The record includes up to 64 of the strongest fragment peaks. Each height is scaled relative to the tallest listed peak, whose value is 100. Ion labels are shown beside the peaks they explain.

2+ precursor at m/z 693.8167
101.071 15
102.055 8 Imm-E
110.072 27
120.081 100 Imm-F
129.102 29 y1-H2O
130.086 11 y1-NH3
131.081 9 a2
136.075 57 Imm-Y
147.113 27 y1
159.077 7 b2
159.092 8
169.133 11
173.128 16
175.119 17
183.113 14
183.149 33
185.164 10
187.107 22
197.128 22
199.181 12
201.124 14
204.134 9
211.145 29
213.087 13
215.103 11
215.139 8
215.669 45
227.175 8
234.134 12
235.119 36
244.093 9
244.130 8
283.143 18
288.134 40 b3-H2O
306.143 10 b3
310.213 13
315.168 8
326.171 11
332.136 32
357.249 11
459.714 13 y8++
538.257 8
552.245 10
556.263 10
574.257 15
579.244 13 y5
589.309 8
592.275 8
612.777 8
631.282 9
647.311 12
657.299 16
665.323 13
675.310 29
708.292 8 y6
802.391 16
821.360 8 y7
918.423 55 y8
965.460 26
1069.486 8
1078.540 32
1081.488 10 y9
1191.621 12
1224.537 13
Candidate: GTFYPLEGMDEK
Match probability: 0.98
PTMs: none
Elemental formula: C62H91N13O21S
Error: +1.1 ppm
Matched intensity: 35%
Bonds covered: 7 of 11
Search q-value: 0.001

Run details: The proteins were cleaved with trypsin. Fragmentation by HCD; spectra measured on Q Exactive HF-X.